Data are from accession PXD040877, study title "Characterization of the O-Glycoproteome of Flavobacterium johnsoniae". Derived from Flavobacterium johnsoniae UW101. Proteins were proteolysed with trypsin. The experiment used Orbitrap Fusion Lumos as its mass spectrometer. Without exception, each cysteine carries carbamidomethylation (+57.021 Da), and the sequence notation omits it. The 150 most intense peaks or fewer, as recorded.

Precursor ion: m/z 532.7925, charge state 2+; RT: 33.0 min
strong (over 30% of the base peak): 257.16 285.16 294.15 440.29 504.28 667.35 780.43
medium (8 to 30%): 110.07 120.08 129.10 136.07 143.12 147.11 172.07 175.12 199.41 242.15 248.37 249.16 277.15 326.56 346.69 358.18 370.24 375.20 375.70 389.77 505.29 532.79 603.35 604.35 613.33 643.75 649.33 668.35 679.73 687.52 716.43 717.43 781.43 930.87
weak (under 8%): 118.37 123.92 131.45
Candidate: GGGIIYPIM(ox)K, secure, 99%
Modifications: oxidation on M9; Formula: C49H81N11O13S; Intensity explained: 73%; Cleavages seen: 6 of 9; Protein match: Anion transporter (Fjoh_0104, A5FNS5); Residues: 150-159; Precursor neutral mass: 1063.570 Da; Order taken from the database: P7-I8
Interpreted peaks: [(129.10, "y1-H2O"), (136.07, "imm(Y)"), (147.11, "y1"), (172.07, "b3"), (249.16, "internal IY-CO"), (257.16, "a4"), (277.15, "internal IY"), (285.16, "b4"), (294.15, "y2"), (358.18, "internal PIM(ox)"), (440.29, "y4-CH4SO"), (504.28, "y4"), (505.29, "y4 iso1"), (603.35, "y5-CH4SO"), (604.35, "y5-CH4SO iso1"), (667.35, "y5"), (668.35, "y5 iso1"), (716.43, "y6-CH4SO"), (717.43, "y6-CH4SO iso1"), (780.43, "y6"), (781.43, "y6 iso1")]